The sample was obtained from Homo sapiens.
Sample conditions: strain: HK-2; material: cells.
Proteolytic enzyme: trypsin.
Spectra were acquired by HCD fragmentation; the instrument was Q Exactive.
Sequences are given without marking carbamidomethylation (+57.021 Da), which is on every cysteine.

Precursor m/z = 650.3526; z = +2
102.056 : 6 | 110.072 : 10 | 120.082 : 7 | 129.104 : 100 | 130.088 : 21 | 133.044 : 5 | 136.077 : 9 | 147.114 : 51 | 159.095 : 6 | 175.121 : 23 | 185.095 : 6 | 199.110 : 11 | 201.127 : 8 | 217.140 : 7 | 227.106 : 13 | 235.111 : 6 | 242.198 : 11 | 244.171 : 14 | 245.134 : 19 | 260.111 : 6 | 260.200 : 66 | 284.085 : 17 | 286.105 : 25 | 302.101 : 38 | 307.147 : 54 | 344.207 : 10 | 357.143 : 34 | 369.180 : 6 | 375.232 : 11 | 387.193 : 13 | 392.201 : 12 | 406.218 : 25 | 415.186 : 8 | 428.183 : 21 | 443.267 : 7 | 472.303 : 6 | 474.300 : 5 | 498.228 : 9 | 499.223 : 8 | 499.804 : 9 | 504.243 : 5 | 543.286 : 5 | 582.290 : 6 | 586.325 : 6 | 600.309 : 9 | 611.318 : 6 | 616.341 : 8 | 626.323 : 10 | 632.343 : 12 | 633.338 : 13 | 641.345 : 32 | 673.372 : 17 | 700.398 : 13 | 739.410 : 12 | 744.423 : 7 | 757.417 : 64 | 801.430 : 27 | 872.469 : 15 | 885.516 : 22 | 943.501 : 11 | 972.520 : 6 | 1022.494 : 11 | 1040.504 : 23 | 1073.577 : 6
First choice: EGDLKGPEVDIK, probability 0.50; else EGDLKGPEVDLK, probability 0.50
I/L variants: identical fragment masses.
Assigned peaks (best match):
a1: 102.056
y1-H2O: 129.104
y1-NH3: 130.088
y1: 147.114
y2: 260.200
b3: 302.101
y3: 375.232
a4: 387.193
b4: 415.186
y8++: 443.267
y4: 474.300
y9++: 499.804
b5: 543.286
b6-H2O: 582.290
y5-NH3: 586.325
b6: 600.309
p-H2O++: 641.345
y6: 700.398
y7-H2O: 739.410
y7: 757.417
y8: 885.516
b10-H2O: 1022.494
b10: 1040.504